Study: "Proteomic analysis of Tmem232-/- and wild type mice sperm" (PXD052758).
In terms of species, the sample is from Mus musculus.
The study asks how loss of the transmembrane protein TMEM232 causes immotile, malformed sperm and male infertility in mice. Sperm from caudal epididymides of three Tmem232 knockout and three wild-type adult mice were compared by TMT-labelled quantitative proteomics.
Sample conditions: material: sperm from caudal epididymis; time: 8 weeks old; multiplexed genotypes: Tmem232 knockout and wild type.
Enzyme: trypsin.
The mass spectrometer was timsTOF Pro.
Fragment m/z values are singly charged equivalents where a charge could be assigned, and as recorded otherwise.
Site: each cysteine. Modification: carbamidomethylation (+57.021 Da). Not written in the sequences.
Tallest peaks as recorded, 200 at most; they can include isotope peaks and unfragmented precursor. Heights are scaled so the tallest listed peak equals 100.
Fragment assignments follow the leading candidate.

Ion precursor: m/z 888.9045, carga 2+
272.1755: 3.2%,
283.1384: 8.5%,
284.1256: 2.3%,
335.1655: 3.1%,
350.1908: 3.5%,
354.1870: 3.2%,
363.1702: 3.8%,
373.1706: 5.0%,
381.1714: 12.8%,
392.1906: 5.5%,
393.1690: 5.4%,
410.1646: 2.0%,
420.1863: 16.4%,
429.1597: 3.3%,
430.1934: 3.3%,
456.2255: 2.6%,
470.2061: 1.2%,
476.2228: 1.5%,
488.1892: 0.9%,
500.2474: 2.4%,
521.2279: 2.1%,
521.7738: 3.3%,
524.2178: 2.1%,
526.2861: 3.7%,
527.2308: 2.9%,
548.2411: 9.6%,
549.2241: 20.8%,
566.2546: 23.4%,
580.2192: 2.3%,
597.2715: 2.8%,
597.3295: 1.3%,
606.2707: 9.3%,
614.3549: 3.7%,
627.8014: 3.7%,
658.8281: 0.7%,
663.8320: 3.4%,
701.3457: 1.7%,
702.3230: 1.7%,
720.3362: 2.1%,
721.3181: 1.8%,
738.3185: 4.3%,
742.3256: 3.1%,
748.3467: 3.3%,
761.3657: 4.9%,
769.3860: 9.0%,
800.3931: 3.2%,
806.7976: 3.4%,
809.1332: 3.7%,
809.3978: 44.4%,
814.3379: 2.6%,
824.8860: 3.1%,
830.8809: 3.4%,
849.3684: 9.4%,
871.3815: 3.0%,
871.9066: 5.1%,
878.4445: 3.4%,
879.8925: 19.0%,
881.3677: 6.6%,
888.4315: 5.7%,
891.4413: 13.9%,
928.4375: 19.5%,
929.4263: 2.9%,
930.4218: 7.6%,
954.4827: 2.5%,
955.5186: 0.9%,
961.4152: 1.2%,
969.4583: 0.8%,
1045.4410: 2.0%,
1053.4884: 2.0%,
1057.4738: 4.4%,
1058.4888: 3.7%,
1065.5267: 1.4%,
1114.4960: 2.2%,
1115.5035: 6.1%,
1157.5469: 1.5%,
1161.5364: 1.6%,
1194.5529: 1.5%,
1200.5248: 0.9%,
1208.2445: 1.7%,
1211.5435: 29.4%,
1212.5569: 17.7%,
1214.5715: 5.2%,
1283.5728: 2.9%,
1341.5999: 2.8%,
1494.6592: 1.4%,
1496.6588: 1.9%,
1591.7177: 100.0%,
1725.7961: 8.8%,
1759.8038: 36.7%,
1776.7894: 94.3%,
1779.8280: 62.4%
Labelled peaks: y2+ at 272.18, y7+ at 701.35, y10+ at 928.44, y11+ at 1057.47, y12+ at 1114.50, y13+ at 1211.54, y13++ at 606.27, y16+ at 1494.66, y17+ at 1591.72, y18++ at 824.89, b3+ at 283.14, b6+ at 566.25, b8+ at 720.34, b9+ at 849.37, y6-NH3+ at 597.27, b4-NH3+ at 363.17, b5-NH3+ at 420.19, b6-H2O+ at 548.24, b6-NH3+ at 549.22, b8-H2O+ at 702.32, p-H2O++ at 879.89, p+ at 1776.79, int(PGE) at 284.13, y13+ 13C at 1212.56
Likeliest peptide: QGPPGEPGEP(+15.99)GGSGPMGPR [0.90] / QGPPGEPGEPGGSGPM(+15.99)GPR [0.05]
The fragments leave the site open.
Modifications: oxidation on P10
Monoisotopic mass: 1775.7897 Da
Precursor mass error: +2.7 ppm
Bonds covered: 9 of 18
Measured neutral mass: 1775.794 Da
Cleavage: one end was not made by the enzyme
Order taken from the database: P4-E6, P10-G12, S13-G17, P18-R19